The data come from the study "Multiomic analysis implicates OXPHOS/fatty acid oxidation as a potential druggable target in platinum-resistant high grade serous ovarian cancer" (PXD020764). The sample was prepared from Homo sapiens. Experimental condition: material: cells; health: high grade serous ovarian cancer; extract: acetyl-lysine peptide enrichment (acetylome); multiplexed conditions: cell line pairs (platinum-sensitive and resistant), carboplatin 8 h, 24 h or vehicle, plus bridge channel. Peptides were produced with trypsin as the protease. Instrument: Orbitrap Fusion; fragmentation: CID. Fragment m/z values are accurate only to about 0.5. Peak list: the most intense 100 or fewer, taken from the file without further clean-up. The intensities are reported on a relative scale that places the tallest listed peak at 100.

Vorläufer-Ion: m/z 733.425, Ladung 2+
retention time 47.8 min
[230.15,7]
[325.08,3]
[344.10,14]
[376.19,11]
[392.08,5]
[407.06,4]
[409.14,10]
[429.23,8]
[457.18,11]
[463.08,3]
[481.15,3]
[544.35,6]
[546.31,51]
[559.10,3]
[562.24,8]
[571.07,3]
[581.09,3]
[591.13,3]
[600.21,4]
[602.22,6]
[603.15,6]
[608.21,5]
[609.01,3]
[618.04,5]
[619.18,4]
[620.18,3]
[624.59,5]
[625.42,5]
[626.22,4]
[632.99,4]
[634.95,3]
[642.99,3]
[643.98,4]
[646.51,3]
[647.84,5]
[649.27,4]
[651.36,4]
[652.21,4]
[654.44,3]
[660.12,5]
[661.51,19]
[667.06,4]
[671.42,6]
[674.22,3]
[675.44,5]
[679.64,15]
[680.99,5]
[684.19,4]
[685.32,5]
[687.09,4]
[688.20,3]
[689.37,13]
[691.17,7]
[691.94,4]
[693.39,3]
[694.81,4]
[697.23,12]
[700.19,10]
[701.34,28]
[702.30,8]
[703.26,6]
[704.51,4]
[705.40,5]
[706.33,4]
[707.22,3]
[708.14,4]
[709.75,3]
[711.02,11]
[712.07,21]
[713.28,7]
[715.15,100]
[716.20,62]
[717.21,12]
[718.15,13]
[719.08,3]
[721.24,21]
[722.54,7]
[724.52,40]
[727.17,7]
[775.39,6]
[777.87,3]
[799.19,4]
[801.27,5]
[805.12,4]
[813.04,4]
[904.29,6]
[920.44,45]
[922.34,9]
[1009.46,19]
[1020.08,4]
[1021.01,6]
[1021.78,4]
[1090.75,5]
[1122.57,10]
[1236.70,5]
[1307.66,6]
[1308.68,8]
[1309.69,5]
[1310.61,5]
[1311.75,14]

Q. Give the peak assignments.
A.
- 376.19: y1 +K(tmt)
- 546.31: y2 +K(ac)
- 661.51: y3 +D
- 775.39: y4 +N
- 922.34: y5 +F
- 1009.46: y6 +S
- 1122.57: y7 +I
- 344.10: b1 +(tmt)-N
- 457.18: b2 +I
- 544.35: b3 +S
- 920.44: b6 +FND
- 674.22: b4-NH3
- 429.23: a2
- 724.52: prec-H2O++

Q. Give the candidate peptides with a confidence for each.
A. (tmt)-NISFNDK(ac)K(tmt)
Estimated probability: 99%

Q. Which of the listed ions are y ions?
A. y1, y2, y3, y4, y5, y6 and y7.

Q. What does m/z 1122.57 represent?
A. m/z 1122.57 = y7; the last 7 residues (ISFNDKK), charge 1+.

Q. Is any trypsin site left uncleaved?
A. Missed cleavages: none.